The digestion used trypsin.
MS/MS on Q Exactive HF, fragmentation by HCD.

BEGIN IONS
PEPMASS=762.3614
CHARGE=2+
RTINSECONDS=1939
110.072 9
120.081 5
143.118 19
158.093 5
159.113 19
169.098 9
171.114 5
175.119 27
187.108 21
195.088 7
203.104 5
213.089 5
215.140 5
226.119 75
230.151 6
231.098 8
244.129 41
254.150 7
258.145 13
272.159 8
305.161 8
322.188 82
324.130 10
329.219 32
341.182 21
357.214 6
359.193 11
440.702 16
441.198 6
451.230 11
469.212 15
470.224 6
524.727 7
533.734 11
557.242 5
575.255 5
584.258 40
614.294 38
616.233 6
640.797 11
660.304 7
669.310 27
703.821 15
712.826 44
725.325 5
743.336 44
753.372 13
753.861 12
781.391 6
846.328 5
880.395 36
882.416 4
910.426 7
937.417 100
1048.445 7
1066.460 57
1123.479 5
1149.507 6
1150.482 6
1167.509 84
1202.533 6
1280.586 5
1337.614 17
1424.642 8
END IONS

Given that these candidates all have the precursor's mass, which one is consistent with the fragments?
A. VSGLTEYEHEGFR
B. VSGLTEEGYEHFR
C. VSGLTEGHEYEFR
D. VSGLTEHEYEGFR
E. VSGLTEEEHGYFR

C, that is, VSGLTEGHEYEFR. Number of matched b and y ions: 18 for A, 18 for B, 25 for C, 18 for D and 18 for E.

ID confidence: firm, 99%
Assignments:
- 937.417: y7
- 1167.509: y9
- 322.188: y2
- 226.119: b3-H2O
- 1066.460: y8
- 712.826: y12^2
- 743.336: y5
- 244.129: b3
- 584.258: y9^2
- 614.294: y4
- 880.395: y6
- 329.219: a4
- 175.119: y1
- 669.310: y11^2
- 187.108: b2
- 143.118: int(GL-CO)
- 159.113: a2
- 1337.614: y11
- 440.702: y6^2
- 469.212: y7^2
- 703.821: y12-H2O^2
- 258.145: int(SGL)
- 533.734: y8^2
- 359.193: int(SGLT)
- 451.230: y3
- 640.797: y10^2
- 324.130: int(EGH)
- 169.098: b2-H2O
- 110.072: Imm-H
- 1424.642: y12
- 305.161: y2-NH3
- 272.159: int(GLT)
- 231.098: int(TE)
- 524.727: y8-H2O^2
- 1048.445: y8-H2O
- 660.304: y11-H2O^2
- 254.150: int(GLT-H2O)
- 910.426: b9
- 195.088: int(GH)
- 357.214: b4
- 1202.533: b11
- 781.391: b8
- 1150.482: y9-NH3
- 1149.507: y9-H2O
- 213.089: int(TE-H2O)
- 120.081: Imm-F
- 158.093: y1-NH3
- 215.140: int(LT)
- 575.255: y9-H2O^2
- 171.114: int(GL)
- 725.325: y5-H2O
- 1280.586: y10
- 203.104: int(TE-CO)